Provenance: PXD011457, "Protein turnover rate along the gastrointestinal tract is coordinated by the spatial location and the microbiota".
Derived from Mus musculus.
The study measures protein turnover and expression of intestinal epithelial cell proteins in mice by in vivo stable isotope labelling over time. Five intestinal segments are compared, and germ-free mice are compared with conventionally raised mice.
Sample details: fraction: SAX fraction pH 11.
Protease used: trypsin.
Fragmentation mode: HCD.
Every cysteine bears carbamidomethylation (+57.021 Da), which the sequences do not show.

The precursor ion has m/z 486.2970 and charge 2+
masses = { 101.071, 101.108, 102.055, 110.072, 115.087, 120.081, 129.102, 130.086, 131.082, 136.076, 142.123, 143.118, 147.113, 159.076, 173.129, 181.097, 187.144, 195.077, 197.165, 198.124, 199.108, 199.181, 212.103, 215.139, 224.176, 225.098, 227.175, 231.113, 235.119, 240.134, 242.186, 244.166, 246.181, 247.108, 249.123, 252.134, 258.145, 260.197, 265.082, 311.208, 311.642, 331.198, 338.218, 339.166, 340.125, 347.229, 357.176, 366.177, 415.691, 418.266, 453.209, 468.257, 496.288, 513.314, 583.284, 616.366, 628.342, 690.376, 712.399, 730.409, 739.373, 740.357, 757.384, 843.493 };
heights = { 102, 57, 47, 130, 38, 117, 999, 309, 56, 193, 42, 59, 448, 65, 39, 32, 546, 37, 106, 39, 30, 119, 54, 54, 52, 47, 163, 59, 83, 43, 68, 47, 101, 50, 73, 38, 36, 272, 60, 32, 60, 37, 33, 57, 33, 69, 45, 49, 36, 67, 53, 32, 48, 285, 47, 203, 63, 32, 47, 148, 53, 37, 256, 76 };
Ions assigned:
- y1 +K, 147.113
- y2 +L, 260.197
- y3 +S, 347.229
- y4 +A, 418.266
- y6 +PT, 616.366
- y7 +N, 730.409
- y8 +I, 843.493
- b2 +KI, 242.186
- b7, 712.399
- y1-H2O, 129.102
- y1-NH3, 130.086
- b2-H2O, 224.176
- b3-H2O, 338.218
- a1, 101.108
- PTAS internal, 357.176
Proposed peptide: KINPTASLK, 0.99
Calculated monoisotopic mass: 970.5811 Da; Intensity explained: 43%; From protein: Formin-1 (Fmn1, Q05860)